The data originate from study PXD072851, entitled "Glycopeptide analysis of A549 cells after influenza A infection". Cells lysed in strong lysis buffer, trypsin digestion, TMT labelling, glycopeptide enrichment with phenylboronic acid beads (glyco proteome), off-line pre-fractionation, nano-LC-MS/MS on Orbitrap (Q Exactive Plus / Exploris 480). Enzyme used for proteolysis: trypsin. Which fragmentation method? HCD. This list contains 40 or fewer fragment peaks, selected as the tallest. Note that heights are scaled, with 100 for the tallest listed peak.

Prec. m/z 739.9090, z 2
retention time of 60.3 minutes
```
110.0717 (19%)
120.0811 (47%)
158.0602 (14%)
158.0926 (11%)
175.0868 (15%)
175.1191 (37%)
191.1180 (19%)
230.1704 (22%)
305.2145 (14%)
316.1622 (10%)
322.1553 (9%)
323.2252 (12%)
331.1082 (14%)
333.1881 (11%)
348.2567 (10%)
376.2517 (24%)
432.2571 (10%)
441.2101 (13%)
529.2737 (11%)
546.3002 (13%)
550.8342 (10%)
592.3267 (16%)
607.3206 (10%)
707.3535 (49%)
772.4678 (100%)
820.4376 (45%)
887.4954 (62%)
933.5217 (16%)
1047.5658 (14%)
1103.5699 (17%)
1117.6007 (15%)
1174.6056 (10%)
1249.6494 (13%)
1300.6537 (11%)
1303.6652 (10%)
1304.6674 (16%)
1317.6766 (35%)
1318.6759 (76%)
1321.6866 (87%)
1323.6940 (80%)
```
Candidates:
- (tmtpro)-ATDDLINVTGR [almost certain, 99%]
Molecular formula: C56[13C]7H108N16[15N]2O22; Calculated monoisotopic mass: 1477.8061 Da; Mass error: -1.8 ppm; Matched intensity: 46%; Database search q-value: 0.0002; Protein match: Lariat debranching enzyme (DBR1, Q9UK59); Residues whose order the peaks leave open: T2-D3, T9-G10
Fragment assignments:
158.0926 → y1-NH3
175.1191 → y1
305.2145 → intact tag
316.1622 → y3-NH3
333.1881 → y3
348.2567 → a1
376.2517 → b1
432.2571 → y4
529.2737 → y5-NH3
546.3002 → y5
592.3267 → b3
707.3535 → b4
772.4678 → y7
820.4376 → b5
887.4954 → y8
933.5217 → b6
1047.5658 → b7
1103.5699 → y10